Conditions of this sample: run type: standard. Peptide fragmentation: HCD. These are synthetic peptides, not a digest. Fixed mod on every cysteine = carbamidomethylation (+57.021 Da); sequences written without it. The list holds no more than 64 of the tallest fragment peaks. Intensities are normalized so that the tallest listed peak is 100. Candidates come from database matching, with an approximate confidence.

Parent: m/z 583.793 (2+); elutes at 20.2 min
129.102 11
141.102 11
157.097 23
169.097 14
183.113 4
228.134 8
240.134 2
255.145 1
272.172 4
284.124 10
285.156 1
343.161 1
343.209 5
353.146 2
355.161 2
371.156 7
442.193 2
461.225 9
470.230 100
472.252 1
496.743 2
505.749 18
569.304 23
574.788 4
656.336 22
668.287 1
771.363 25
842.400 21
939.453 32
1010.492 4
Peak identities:
y2 +PR	272.172
y3 +A	343.209
y4 +E	472.252
y5 +P	569.304
y6 +S	656.336
y7 +D	771.363
y8 +A	842.400
y9 +P	939.453
y9++	470.230
y10 +A	1010.492
y10++	505.749
b2 +GV	157.097
b3 +A	228.134
y2-NH3	255.145
y9-H2O++	461.225
y10-H2O++	496.743
a2	129.102
prec-H2O++	574.788
int. AP-CO	141.102
int. AP	169.097
int. APA	240.134
int. PAD	284.124
int. APAD	355.161
int. PADS	371.156
Match: GVAPADSPEAPR
Assignment confidence: almost certain
Also possible: n/a
Order taken from the database: G1-V2, P11-R12